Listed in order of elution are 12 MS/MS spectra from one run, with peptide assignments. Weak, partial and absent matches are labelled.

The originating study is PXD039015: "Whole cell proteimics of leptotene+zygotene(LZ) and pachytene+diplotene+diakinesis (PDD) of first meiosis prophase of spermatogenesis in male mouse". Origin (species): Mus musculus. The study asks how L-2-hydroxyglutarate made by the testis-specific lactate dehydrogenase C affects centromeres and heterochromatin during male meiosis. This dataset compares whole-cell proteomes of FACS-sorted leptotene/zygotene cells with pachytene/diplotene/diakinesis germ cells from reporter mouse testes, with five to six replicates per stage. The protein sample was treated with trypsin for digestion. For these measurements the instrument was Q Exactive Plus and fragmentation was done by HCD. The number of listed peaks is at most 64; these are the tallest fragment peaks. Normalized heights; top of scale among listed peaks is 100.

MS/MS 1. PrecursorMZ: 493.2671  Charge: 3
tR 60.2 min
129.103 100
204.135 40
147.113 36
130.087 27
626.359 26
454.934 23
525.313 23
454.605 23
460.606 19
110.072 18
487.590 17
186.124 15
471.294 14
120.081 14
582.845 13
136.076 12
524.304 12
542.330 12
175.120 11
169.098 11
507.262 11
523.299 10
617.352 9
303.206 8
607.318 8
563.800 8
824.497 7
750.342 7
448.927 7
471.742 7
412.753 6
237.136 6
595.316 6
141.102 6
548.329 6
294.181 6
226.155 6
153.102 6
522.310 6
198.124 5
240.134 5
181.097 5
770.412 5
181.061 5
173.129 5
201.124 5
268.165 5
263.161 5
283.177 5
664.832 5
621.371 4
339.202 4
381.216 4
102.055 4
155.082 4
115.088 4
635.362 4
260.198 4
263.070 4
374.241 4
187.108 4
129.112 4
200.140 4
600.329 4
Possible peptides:
1. KSS(ph)ATVGPKAPAVGK (likely)
2. KS(ph)SATVGPKAPAVGK (unlikely)
3. KSSAT(ph)VGPKAPAVGK (unlikely)
These differ only in where the modification sits.
Annotation, assuming the first: y1-H2O at 129.103, y2 at 204.135, y1 at 147.113, y1-NH3 at 130.087, y14-H3PO4²⁺ at 626.359, prec-H3PO4³⁺ at 460.606, prec-NH3³⁺ at 487.590, y2-H2O at 186.124, y5 at 471.294, y13-H3PO4²⁺ at 582.845, y6 at 542.330, b14-H3PO4²⁺ at 617.352, y3 at 303.206, y9 at 824.497, y9²⁺ at 412.753, y12²⁺ at 548.329, b2-H2O at 198.124, int(APA) at 240.134, int(PAV) at 268.165, int(GPK) at 283.177, int(APAV) at 339.202, y4 at 374.241, y2-NH3 at 187.108

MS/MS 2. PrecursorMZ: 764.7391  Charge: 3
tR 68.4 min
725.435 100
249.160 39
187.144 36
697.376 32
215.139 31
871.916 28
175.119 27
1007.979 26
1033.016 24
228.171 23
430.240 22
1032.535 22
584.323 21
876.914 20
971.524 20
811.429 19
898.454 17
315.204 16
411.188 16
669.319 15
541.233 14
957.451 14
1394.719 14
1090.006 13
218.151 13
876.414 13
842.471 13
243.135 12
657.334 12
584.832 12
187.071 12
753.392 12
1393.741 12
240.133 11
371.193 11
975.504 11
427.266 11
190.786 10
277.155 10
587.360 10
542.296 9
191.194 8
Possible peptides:
1. VKDAQQVEPEGQEKPSPAVVR with an M+1 precursor (likely)
2. VKDAQQ(deam)VEPEGQEKPSPAVVR (unlikely)
Deamidation and a 13C precursor both add about 1 Da.
Annotation, assuming the first: y7 at 725.435, y13²⁺ at 697.376, y1 at 175.119, b2 at 228.171, y19²⁺ at 1032.535, y11²⁺ at 584.323, y15²⁺ at 811.429, b8 at 898.454, a3 at 315.204, int(PEGQEK) at 669.319, y14-NH3²⁺ at 753.392, y13 at 1393.741, y8²⁺ at 427.266, b5 at 542.296

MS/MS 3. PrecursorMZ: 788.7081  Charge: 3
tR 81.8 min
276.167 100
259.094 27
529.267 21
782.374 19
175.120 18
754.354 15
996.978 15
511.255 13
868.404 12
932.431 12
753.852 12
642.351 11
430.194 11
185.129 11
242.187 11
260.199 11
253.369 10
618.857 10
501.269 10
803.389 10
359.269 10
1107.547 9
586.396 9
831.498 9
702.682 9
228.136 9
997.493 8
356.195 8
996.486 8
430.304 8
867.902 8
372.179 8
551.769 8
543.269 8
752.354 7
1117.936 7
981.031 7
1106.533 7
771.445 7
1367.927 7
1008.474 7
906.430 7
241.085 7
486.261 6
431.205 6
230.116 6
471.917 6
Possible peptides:
1. EEIKEEVFQEPAEEERDTR with an M+1 precursor (confident)
Annotation: y2 at 276.167, b2 at 259.094, prec-H2O³⁺ at 782.374, y1 at 175.120, y12²⁺ M+1 at 754.354, y14²⁺ M+1 at 868.404, y15²⁺ at 932.431, y12²⁺ at 753.852, int(IK) at 242.187, y13²⁺ at 803.389, y16²⁺ at 996.486, y14²⁺ at 867.902, b3 at 372.179, y9²⁺ at 551.769, b2-H2O at 241.085, int(KEEV) at 486.261

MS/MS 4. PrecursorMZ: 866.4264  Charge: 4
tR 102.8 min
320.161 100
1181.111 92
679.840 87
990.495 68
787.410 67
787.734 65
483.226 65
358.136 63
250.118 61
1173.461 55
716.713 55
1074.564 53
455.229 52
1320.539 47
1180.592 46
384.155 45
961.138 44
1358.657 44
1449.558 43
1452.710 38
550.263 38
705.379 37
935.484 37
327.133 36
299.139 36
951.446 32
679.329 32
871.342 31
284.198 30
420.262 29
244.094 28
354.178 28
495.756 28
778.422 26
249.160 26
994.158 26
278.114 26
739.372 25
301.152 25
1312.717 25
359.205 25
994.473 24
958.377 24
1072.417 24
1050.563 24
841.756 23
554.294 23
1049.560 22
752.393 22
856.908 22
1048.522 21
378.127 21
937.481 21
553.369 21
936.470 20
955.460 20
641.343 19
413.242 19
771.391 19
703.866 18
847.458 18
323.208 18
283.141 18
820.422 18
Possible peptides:
1. VGYYVNNEYPDPELRENPPPKPDFSQLQR with an M+1 precursor (possible)
2. VGYYVNN(deam)EYPDPELRENPPPKPDFSQLQR (unlikely)
3. VGYYVN(deam)NEYPDPELRENPPPKPDFSQLQR (unlikely)
Annotation, assuming the first: b3 at 320.161, y8 at 990.495, y20³⁺ at 787.410, b4 at 483.226, int(NNE) at 358.136, y18³⁺ at 716.713, y18²⁺ at 1074.564, a4 at 455.229, y20²⁺ at 1180.592, int(GYY) at 384.155, y12²⁺ at 705.379, int(PPPK) at 420.262, y8²⁺ at 495.756, y6 at 778.422, int(PELREN) at 739.372, y11 at 1312.717, y21³⁺ at 841.756, y16³⁺ at 641.343, int(PPK) at 323.208

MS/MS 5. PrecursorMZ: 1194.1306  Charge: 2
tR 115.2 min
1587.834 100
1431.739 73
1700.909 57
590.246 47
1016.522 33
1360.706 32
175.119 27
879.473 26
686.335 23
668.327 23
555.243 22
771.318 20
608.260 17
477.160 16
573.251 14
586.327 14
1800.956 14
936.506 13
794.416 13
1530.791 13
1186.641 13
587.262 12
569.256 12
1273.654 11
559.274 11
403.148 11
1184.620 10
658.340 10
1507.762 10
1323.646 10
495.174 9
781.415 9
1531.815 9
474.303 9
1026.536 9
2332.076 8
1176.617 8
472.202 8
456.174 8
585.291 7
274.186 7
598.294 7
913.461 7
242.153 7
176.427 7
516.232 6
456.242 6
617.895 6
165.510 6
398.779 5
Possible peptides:
1. ITEGDAVIGVASSGLHSNGFSLVR with an M+1 precursor (confident)
Annotation: y16 at 1587.834, y14 at 1431.739, y17 at 1700.909, y9 at 1016.522, y13 at 1360.706, y1 at 175.119, y8 at 879.473, b7 at 686.335, b7-H2O at 668.327, y16²⁺ at 794.416, y15 at 1530.791, y11 at 1186.641, b6 at 587.262, b6-H2O at 569.256, y12 at 1273.654, a6 at 559.274, int(TEGD) at 403.148, prec-H2O²⁺ at 1184.620, a7 at 658.340, b16 at 1507.762, b8-H2O at 781.415, y4 at 474.303, b11 at 1026.536, y2 at 274.186, b5 at 516.232

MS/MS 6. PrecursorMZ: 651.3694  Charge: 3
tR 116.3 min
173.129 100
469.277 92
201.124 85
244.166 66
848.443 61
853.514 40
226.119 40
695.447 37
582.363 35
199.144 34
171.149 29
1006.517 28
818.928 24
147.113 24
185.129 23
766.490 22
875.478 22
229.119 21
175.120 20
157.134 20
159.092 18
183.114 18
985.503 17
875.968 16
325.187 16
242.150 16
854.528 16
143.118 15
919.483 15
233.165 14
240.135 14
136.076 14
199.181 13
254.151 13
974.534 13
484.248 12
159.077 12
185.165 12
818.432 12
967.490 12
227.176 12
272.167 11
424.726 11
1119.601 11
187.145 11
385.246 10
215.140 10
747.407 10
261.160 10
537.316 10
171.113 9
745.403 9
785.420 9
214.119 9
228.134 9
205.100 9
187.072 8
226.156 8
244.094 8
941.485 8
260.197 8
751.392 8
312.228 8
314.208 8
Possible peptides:
1. VVLQGSGEGTGLSALLPQPK with an M+1 precursor (confident)
Annotation: y4 at 469.277, y2 at 244.166, y8 at 853.514, y6 at 695.447, y5 at 582.363, b2 at 199.144, a2 at 171.149, y1 at 147.113, y7 at 766.490, b11 at 985.503, b11-H2O at 967.490, int(LSAL) at 385.246, y16-H2O²⁺ at 747.407, y2-H2O at 226.156, int(GEG) at 244.094, b3 at 312.228

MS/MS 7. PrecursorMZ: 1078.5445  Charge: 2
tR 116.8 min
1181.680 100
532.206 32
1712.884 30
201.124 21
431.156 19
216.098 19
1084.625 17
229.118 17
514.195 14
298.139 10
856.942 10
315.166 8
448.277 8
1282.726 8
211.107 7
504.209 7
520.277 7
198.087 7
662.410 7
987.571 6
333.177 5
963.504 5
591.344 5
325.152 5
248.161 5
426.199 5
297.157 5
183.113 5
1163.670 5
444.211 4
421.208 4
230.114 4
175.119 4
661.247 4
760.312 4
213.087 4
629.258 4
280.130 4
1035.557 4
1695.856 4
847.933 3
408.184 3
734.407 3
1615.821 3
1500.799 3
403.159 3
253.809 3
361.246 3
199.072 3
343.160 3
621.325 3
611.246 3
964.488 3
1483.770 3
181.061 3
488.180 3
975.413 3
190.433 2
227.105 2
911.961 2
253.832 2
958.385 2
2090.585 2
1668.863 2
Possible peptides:
1. EVSQPDW(diox)TPPPEVTLSLTK (probable)
Annotation: y11 at 1181.680, int(PDW(diox)T) at 532.206, y15 at 1712.884, a2 at 201.124, int(PDW(diox)) at 431.156, int(SQ) at 216.098, y10 at 1084.625, b2 at 229.118, b3-H2O at 298.139, y15²⁺ at 856.942, int(VSQ) at 315.166, y4 at 448.277, y12 at 1282.726, b2-H2O at 211.107, int(PPPEV) at 520.277, int(SQ-H2O) at 198.087, y6 at 662.410, y9 at 987.571, y11²⁺ at 591.344, y2 at 248.161, b4-H2O at 426.199, int(VSQ-H2O) at 297.157, y11-H2O at 1163.670, b4 at 444.211, int(PPPE) at 421.208, int(PD) at 213.087, int(PDW(diox)TP) at 629.258, y15-NH3 at 1695.856, y15-H2O²⁺ at 847.933, y14 at 1615.821, y13 at 1500.799, y3 at 361.246, int(PPPEVT) at 621.325, y17²⁺ at 964.488, y13-NH3 at 1483.770, b8 at 975.413, int(PE) at 227.105, y16-H2O²⁺ at 911.961, b8-NH3 at 958.385

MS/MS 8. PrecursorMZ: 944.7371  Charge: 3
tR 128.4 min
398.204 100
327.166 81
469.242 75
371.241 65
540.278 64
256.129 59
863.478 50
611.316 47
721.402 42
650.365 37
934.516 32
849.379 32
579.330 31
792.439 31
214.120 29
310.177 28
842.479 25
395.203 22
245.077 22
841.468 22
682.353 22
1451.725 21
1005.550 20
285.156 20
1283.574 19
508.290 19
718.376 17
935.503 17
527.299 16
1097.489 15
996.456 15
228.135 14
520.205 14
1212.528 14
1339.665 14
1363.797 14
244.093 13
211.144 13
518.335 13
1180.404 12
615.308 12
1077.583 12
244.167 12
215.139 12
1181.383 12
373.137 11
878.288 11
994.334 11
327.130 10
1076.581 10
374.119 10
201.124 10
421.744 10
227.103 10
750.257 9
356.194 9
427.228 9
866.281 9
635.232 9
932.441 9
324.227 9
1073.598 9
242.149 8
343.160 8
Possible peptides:
1. AADDFDDDEGEEEDEAAAAAAAAAIGYR with an M+3 precursor (confident)
Annotation: y9 at 863.478, y7 at 721.402, y6 at 650.365, y10 at 934.516, y5 at 579.330, y8 at 792.439, int(AAA) at 214.120, y3 at 395.203, y11 at 1005.550, int(AAAA) at 285.156, y4 at 508.290, b5 at 520.205, b11 at 1180.404, y12 M+1 at 1077.583, b4 at 373.137, b9 at 994.334, y12 at 1076.581, int(EED) at 374.119, b7 at 750.257, b6 at 635.232, int(AIG) at 242.149, int(EAAA) at 343.160

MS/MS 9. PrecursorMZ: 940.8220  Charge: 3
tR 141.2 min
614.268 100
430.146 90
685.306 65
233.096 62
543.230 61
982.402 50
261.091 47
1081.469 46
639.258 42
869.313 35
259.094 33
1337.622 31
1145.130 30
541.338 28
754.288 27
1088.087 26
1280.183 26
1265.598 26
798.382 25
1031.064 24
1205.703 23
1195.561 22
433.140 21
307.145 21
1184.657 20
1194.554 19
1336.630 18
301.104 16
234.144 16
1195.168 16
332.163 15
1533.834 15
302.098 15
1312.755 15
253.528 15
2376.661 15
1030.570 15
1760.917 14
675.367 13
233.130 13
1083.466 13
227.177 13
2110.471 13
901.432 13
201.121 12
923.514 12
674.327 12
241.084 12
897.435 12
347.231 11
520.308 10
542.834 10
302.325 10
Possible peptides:
1. MEGDVLDTLEALGYKGPLLEEQALSK with an M+1 precursor (probable)
Annotation: a2 at 233.096, b2 at 261.091, y20²⁺ at 1088.087, y24²⁺ at 1280.183, b4 at 433.140, y11 at 1184.657, y2 at 234.144, int(EGD) at 302.098, y12 at 1312.755, y9 at 1030.570, y6 at 675.367, y4-NH3²⁺ at 201.121, y17²⁺ at 923.514, y3 at 347.231

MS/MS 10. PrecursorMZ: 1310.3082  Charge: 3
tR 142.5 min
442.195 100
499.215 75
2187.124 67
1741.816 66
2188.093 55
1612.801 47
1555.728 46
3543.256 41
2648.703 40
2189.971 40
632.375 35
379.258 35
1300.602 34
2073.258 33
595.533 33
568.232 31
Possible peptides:
1. M(ox)NDAFGDTKFSAVLVEPPPLNLPSAGLSSQELSGPGDGP with an M+1 precursor (possible)
Annotation: y5 at 442.195, y6 at 499.215, b16 at 1741.816, y17 at 1555.728, int(PPPLNL) at 632.375, y14 at 1300.602, y7-H2O at 568.232

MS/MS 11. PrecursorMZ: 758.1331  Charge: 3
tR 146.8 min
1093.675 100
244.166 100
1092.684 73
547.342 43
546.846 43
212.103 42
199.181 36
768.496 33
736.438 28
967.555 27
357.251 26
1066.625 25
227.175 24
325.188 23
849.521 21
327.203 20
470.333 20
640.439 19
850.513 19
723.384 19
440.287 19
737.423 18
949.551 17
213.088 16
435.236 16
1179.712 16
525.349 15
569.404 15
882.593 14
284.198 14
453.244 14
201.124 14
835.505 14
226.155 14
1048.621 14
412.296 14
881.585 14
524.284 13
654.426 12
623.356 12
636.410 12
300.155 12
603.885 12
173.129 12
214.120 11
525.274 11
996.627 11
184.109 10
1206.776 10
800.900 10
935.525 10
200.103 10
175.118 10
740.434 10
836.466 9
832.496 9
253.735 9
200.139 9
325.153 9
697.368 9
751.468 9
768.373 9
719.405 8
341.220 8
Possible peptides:
1. LLGGVTIAQGGVLPNIQAVLLPK with an M+1 precursor (likely)
2. LLGGVTIAQGGVLPN(deam)IQAVLLPK (unlikely)
Deamidation and a 13C precursor both add about 1 Da.
Annotation, assuming the first: y2 at 244.166, y10 at 1092.684, y10²⁺ at 546.846, int(PN) at 212.103, a2 at 199.181, y7 at 768.496, b11 at 967.555, y3 at 357.251, b12 at 1066.625, b2 at 227.175, int(LPN) at 325.188, int(LGGV) at 327.203, y4 at 470.333, y6 at 640.439, b5 at 440.287, b11-H2O at 949.551, b13 at 1179.712, y5 at 569.404, y8 M+1 at 882.593, b3 at 284.198, int(PNIQ) at 453.244, int(VT) at 201.124, b9-H2O at 835.505, y2-H2O at 226.155, b12-H2O at 1048.621, a5 at 412.296, y8 at 881.585, int(PNIQA) at 524.284, b7 at 654.426, int(PNIQAV) at 623.356, b7-H2O at 636.410, int(VT-CO) at 173.129, int(GGV) at 214.120, int(PN-CO) at 184.109, int(AQ) at 200.103, y7-NH3 at 751.468, b4 at 341.220

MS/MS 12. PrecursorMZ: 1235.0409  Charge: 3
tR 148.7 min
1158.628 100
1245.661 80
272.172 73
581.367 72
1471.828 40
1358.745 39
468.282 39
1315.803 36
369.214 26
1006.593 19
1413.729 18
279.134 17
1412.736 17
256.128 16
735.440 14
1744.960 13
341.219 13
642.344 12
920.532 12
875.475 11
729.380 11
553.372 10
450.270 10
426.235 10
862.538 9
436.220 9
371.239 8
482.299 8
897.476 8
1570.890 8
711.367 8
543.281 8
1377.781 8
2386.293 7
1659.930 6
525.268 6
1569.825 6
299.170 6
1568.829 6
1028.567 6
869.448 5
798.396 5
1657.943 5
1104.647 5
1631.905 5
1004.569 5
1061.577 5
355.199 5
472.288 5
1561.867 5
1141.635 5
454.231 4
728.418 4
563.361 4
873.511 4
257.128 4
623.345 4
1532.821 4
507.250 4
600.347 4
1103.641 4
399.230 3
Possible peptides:
1. VLPSAIPIAGSPLVPATTTAVSSVLLSPSVFQQTVPR with an M+2 precursor (confident)
Annotation: y10 at 1158.628, y11 at 1245.661, y2 at 272.172, b6 at 581.367, y13 at 1471.828, y12 at 1358.745, b5 at 468.282, b14 at 1315.803, int(LPSA) at 369.214, b11 at 1006.593, int(PSA) at 256.128, y16 at 1744.960, y7 at 875.475, a6 at 553.372, b5-H2O at 450.270, int(QTVP) at 426.235, b9 at 862.538, y3 at 371.239, y14 at 1570.890, int(PATTTA) at 543.281, y23 at 2386.293, y15 at 1657.943, b12 M+1 at 1104.647, y9 at 1061.577, int(GSPL) at 355.199, y4 at 472.288, b6-H2O at 563.361, y5 at 600.347, b12 at 1103.641